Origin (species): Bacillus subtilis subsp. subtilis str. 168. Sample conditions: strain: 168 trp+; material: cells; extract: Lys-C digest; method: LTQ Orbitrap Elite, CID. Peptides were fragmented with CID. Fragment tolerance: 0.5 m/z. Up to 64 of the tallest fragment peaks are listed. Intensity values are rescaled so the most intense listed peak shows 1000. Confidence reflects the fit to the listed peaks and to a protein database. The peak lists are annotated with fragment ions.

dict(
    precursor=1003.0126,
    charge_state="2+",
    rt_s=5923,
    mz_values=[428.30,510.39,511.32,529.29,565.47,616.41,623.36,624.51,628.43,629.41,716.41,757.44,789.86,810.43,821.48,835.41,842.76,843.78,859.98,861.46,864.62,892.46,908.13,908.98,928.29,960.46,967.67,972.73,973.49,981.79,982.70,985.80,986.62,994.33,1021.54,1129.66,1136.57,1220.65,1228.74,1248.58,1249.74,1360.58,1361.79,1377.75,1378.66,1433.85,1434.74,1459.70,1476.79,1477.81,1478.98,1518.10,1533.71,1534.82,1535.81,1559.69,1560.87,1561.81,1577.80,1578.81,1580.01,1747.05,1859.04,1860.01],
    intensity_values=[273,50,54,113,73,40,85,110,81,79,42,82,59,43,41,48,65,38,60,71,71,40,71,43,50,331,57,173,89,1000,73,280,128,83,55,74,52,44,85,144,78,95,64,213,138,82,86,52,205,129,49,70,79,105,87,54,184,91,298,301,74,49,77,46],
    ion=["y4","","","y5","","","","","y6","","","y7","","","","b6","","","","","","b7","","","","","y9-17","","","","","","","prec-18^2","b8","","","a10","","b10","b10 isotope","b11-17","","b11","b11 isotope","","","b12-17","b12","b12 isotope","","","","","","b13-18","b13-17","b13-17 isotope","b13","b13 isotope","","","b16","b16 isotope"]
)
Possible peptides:
#1 (+43.01)-MNYNIRGENIEVTPALK - 70%
#2 other - 30%
Precursor neutral mass: 2004.011 Da